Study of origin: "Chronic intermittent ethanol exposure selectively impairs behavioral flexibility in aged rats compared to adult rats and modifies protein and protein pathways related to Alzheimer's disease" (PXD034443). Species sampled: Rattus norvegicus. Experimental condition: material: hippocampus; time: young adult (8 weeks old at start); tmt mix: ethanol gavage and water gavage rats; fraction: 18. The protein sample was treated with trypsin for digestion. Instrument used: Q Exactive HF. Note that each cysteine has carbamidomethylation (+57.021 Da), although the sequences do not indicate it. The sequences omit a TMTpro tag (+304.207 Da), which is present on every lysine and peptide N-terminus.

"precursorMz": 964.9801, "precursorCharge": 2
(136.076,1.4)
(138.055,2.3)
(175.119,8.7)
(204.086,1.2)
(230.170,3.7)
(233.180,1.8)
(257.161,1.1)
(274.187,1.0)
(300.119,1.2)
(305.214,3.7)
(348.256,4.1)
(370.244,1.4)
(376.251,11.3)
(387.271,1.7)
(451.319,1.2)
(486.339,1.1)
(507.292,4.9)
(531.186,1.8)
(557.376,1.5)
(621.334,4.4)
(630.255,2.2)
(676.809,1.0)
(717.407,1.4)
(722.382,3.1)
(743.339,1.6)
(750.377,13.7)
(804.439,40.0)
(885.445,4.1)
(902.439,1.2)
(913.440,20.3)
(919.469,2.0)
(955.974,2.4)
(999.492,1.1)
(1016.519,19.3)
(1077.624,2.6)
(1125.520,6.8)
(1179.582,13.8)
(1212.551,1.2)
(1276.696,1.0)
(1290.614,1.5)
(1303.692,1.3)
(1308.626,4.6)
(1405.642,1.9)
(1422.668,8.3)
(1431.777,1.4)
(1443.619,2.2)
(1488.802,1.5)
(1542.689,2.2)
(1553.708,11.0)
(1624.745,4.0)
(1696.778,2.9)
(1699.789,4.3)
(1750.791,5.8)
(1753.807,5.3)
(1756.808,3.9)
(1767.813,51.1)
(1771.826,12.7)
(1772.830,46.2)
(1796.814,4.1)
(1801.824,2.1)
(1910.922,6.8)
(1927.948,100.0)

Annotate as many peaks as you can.
175.119 y1; 274.187 y2; 387.271 y3; 486.339 y4; 557.376 y5; 717.407 y6; 804.439 y7; 919.469 y8; 1016.519 y9; 1179.582 y10; 1308.626 y11; 1422.668 y12; 1553.708 y13; 376.251 b1; 507.292 b2; 621.334 b3; 750.377 b4; 913.440 b5; 1125.520 b7; 1212.551 b8; 1443.619 b10; 1542.689 b11; 257.161 y2-NH3; 370.244 y3-NH3; 902.439 y8-NH3; 999.492 y9-NH3; 1290.614 y11-H2O; 1405.642 y12-NH3; 348.256 a1; 722.382 a4; 885.445 a5; 955.974 parent-H2O(2+); 300.119 internal PDS; 531.186 internal PDSCA; 630.255 internal PDSCAV; 136.076 imm. Y; 305.214 intact tag

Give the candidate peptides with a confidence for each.
AMNEYPDSCAVLVR
Match confidence: 99%
Alternatives: none close